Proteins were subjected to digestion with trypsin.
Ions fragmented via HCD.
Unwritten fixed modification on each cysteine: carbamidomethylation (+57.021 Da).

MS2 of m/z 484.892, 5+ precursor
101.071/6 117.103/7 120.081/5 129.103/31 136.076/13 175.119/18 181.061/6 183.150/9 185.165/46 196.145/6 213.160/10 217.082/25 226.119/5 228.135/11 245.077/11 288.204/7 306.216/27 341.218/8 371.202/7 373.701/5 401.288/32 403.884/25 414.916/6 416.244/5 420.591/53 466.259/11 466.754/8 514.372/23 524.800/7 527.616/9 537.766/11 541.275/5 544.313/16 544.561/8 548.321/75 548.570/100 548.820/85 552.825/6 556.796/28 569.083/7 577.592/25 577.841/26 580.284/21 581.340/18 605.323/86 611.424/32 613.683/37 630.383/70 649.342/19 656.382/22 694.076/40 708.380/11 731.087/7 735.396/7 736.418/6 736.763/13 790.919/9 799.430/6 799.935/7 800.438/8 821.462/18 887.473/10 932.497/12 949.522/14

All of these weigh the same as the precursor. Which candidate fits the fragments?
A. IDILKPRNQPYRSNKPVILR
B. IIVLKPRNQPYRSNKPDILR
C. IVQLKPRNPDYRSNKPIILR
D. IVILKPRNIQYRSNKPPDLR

C, namely IVQLKPRNPDYRSNKPIILR. Matched b and y fragment ions: 3 for A, 3 for B, 16 for C and 4 for D.

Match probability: 99%
Ion assignments:
101.071  imm(Q)
136.076  imm(Y)
175.119  y1
185.165  a2
213.160  b2
288.204  y2
306.216  y5^2+
341.218  b3
401.288  y3
420.591  y10^3+
514.372  y4
580.284  internal PRNPD
581.340  b10^2+
611.424  y5
613.683  y15^3+
630.383  y10^2+
656.382  y16^3+
694.076  y17^3+
736.418  y12^2+
736.763  y18^3+